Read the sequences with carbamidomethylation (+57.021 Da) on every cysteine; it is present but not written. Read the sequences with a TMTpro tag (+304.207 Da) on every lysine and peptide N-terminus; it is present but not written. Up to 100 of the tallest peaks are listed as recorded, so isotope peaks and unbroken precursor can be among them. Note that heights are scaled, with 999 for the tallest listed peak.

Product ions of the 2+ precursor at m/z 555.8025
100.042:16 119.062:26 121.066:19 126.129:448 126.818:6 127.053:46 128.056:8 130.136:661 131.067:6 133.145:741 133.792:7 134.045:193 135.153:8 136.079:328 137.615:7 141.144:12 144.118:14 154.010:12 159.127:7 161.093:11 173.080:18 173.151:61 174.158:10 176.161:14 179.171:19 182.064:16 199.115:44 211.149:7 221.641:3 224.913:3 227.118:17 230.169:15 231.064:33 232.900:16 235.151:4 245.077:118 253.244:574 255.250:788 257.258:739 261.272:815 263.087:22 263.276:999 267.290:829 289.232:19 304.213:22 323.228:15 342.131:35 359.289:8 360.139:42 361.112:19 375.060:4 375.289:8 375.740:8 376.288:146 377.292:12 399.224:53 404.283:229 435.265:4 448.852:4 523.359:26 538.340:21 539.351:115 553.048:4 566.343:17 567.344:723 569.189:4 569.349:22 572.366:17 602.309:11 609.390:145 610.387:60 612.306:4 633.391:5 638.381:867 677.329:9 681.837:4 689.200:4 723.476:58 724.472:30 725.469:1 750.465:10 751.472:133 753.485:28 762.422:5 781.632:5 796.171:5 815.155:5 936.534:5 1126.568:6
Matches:
  VYALPED [95%]
Modified residues: only the fixed ones
Formula: C45[13C]7H80N8[15N]2O16
Theoretical neutral mass: 1109.5929 Da
Mass error: -2.2 ppm
Share of listed intensity explained: 41%
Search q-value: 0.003
Precursor neutral mass: 1109.590 Da
Specificity: one end was not made by the enzyme
Fragment matches:
- 126.129: reporter ion
- 130.136: reporter ion
- 133.145: reporter ion
- 135.153: reporter ion
- 245.077: y2-H2O
- 263.087: y2
- 342.131: y3-H2O
- 360.139: y3
- 376.288: a1
- 377.292: a1+i
- 404.283: b1
- 539.351: a2
- 567.344: b2
- 638.381: b3
- 723.476: a4
- 751.472: b4

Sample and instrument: The sample was obtained from Cricetulus griseus. Recorded for this sample: run type: fraction series; strain: CHO-K1 GS; material: cells; extract: tryptic peptides, high pH reversed-phase fraction; fraction: fraction 1. The digest was prepared with trypsin. Instrument = timsTOF Pro.